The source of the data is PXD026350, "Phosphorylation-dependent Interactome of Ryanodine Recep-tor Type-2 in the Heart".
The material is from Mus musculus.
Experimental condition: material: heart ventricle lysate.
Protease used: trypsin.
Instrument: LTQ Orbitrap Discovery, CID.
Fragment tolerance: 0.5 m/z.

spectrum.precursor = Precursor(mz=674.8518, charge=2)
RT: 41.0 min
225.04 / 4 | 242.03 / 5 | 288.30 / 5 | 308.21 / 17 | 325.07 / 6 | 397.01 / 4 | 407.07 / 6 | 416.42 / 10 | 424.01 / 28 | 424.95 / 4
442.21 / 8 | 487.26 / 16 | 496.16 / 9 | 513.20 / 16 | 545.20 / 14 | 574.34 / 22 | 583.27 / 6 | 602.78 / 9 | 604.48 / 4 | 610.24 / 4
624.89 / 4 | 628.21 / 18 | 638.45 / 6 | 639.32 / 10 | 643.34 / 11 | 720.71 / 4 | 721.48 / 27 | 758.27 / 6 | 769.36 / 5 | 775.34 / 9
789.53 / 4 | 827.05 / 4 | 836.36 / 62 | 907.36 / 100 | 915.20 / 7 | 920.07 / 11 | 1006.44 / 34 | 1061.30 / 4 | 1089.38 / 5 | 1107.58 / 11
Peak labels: 288.30 (y2 +IR), 416.42 (y3 +Q), 487.26 (y4 +A), 574.34 (y5 +S), 721.48 (y6 +F), 836.36 (y7 +D), 907.36 (y8 +A), 1006.44 (y9 +V), 1107.58 (y10 +T), 602.78 (y11²⁺ +P), 242.03 (b2 +[+57.0215]-SP), 442.21 (b4 +TV), 513.20 (b5 +A), 628.21 (b6 +D), 775.34 (b7 +F), 225.04 (b2-NH3), 325.07 (b3-H2O), 496.16 (b5-NH3), 610.24 (b6-H2O), 758.27 (b7-NH3)
Suggested sequence: [+57.0215]-SPTVADFSAQIR [leaning]